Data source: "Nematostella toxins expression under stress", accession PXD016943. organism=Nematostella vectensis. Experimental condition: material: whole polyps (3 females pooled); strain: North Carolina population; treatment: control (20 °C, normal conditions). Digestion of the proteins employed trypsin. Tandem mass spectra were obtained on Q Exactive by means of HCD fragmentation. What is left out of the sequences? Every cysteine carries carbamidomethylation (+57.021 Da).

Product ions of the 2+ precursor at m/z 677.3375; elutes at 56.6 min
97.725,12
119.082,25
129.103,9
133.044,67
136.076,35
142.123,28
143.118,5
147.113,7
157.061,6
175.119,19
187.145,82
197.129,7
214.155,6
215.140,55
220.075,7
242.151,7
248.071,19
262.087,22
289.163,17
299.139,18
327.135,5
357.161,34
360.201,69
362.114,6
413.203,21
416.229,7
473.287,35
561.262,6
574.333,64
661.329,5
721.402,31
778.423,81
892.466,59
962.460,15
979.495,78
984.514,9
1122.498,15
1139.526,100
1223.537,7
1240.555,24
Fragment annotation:
| m/z | ion |
|---|---|
| 1139.526 | y10 |
| 187.145 | a2 |
| 778.423 | y7 |
| 979.495 | y9 |
| 360.201 | y3 |
| 133.044 | Imm-C(cam) |
| 574.333 | y5 |
| 892.466 | y8 |
| 215.140 | b2 |
| 473.287 | y4 |
| 357.161 | b3-H2O |
| 721.402 | y6 |
| 262.087 | internal TC |
| 248.071 | internal CS |
| 175.119 | y1 |
| 289.163 | y2 |
| 1122.498 | y10-NH3 |
| 197.129 | b2-H2O |
| 220.075 | internal CS-CO |
| 362.114 | internal CSN |
| 561.262 | y10-H2O^2 |
Best hit: ITCSNGFTIANR (confidence 0.99)
PTMs: only the fixed ones; Theoretical neutral mass: 1352.6507 Da; Matched intensity: 78%; Bond coverage: 10 of 11; Source protein: Chitin-binding type-2 domain-containing protein (NEMVEDRAFT_v1g180912, A7RQV4); Species: Nematostella vectensis; Precursor neutral mass: 1352.660 Da; Specificity: one end was not made by the enzyme